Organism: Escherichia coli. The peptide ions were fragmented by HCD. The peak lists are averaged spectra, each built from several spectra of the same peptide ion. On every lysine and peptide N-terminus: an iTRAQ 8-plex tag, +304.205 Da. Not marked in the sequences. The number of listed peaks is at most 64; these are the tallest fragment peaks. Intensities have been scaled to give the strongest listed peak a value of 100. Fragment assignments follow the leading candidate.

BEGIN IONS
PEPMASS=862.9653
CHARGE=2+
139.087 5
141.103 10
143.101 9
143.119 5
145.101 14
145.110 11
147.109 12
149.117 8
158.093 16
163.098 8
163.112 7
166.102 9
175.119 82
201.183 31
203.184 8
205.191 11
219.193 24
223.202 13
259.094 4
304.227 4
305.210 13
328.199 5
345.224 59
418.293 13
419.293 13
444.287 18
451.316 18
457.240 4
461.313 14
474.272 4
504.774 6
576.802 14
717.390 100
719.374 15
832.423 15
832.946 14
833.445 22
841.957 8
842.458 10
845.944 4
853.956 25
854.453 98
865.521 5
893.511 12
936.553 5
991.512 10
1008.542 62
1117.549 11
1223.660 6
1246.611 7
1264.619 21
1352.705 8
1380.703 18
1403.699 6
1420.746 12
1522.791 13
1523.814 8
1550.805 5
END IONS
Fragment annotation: 717.39 -> y7, 854.45 -> parent-NH3^2, 175.12 -> y1, 1008.54 -> b6, 345.22 -> y3, 853.96 -> parent-H2O^2, 1264.62 -> y12, 1380.70 -> b10, 158.09 -> y1-NH3, 719.37 -> b11^2, 832.42 -> y8, 461.31 -> b1, 576.80 -> b8^2, 305.21 -> tag ion, 893.51 -> b5, 1117.55 -> y11, 991.51 -> b6-NH3, 1352.71 -> a10, 1246.61 -> y12-H2O, 504.77 -> b6^2, 328.20 -> y3-NH3, 1550.81 -> b12, 865.52 -> a5, 457.24 -> y4-NH3, 474.27 -> y4
Putative IDs:
#1 RFGVEDGSVEGLR (prob. 99%)
Modifications: only the fixed ones | Calculated monoisotopic mass: 1723.9160 Da | Intensity explained: 63% | Bond coverage: 9 of 12 | Protein: Trigger factor (tig, P0A850) | Species: Escherichia coli | Residues whose order the peaks leave open: G3-E5, G7-S8